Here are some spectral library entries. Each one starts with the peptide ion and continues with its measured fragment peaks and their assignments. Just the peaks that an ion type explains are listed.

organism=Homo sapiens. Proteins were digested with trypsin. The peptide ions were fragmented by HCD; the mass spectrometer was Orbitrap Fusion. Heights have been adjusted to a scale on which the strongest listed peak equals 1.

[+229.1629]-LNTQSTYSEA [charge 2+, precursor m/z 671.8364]
136.0753:0.99 <imm(Y)>
201.0864:0.37 <y2-H2O+>
230.1697:1.00 <intact tag>
315.2580:0.07 <a1+>
343.2552:0.12 <b1+>
457.2982:0.27 <b2+>
530.3516:0.10 <a3+>
558.3461:0.33 <b3+>
686.3995:0.44 <b4+>
755.4234:0.24 <b5-H2O+>
773.4340:0.31 <b5+>
846.4899:0.16 <a6+>
856.4746:0.33 <b6-H2O+>
874.4839:0.29 <b6+>
1037.5505:0.06 <b7+>
P(correct): 0.99

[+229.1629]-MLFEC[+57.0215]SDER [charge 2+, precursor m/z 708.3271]
120.0805:0.10 <imm(F)>
133.0424:0.08 <imm(C(cam))>
158.0921:0.10 <y1-NH3+>
175.1185:0.54 <y1+>
230.1696:1.00 <intact tag>
286.1515:0.05 <y2-H2O+>
287.1327:0.06 <y2-NH3+>
304.1606:0.87 <y2+>
333.2162:0.13 <a1+>
361.2102:0.28 <b1+>
446.3040:0.05 <a2+>
474.2939:0.22 <b2+>
506.2203:0.03 <y4+>
621.3635:0.15 <b3+>
666.2466:0.07 <y5+>
722.4113:0.04 <a4+>
750.4017:0.18 <b4+>
882.4378:0.04 <a5+>
910.4417:0.05 <b5+>
942.3549:0.07 <y7+>
1055.4449:0.11 <y8+>
1112.4923:0.18 <b7+>
1241.5203:0.05 <b8+>
P(correct): 0.99